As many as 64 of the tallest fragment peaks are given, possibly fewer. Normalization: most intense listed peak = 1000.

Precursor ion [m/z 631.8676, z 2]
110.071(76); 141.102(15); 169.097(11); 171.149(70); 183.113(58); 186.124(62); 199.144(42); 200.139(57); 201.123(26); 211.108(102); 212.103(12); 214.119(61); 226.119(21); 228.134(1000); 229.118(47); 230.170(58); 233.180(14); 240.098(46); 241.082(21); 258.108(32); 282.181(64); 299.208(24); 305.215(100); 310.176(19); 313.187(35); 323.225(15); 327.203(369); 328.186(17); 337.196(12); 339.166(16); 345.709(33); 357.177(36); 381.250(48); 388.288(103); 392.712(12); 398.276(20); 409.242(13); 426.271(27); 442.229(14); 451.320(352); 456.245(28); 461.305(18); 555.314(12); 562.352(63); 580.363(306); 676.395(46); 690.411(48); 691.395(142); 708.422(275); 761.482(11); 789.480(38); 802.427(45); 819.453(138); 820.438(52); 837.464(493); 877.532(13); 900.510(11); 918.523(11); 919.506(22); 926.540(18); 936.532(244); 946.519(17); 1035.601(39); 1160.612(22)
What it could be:
#1 LNVVEQEK(tmtpro) | 99%
Calculated monoisotopic mass: 1261.7203 Da | Mass error: +0.3 ppm | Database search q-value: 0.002
Fragment annotation:
m/z 451.32: y1
m/z 580.36: y2
m/z 708.42: y3
m/z 837.46: y4
m/z 936.53: y5
m/z 1035.60: y6
m/z 228.13: b2
m/z 327.20: b3
m/z 426.27: b4
m/z 555.31: b5
m/z 562.35: y2-H2O
m/z 690.41: y3-H2O
m/z 691.40: y3-NH3
m/z 819.45: y4-H2O
m/z 820.44: y4-NH3
m/z 918.52: y5-H2O
m/z 919.51: y5-NH3
m/z 211.11: b2-NH3
m/z 310.18: b3-NH3
m/z 409.24: b4-NH3
m/z 200.14: a2
m/z 299.21: a3
m/z 398.28: a4
m/z 171.15: internal VV-CO
m/z 186.12: internal NV-CO
m/z 199.14: internal VV
m/z 201.12: internal VE-CO
m/z 214.12: internal NV
m/z 229.12: internal VE
m/z 240.10: internal EQ-H2O
m/z 258.11: internal EQ
m/z 313.19: internal NVV
m/z 328.19: internal VVE
m/z 339.17: internal VEQ-H2O
m/z 357.18: internal VEQ
m/z 442.23: internal NVVE
m/z 456.25: internal VVEQ
m/z 305.22: whole tag

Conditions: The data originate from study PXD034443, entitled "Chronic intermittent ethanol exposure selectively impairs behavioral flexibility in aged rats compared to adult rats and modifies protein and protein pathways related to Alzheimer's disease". The sample material stems from Rattus norvegicus. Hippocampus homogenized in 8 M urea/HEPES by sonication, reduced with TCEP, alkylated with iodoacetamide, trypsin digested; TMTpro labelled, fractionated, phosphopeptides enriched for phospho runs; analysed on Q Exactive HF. Sample conditions: material: hippocampus; time: young adult (8 weeks old at start); tmt mix: ethanol gavage and water gavage rats; fraction: 12. The peptides come from proteins digested with trypsin. Acquisition instrument: Q Exactive HF.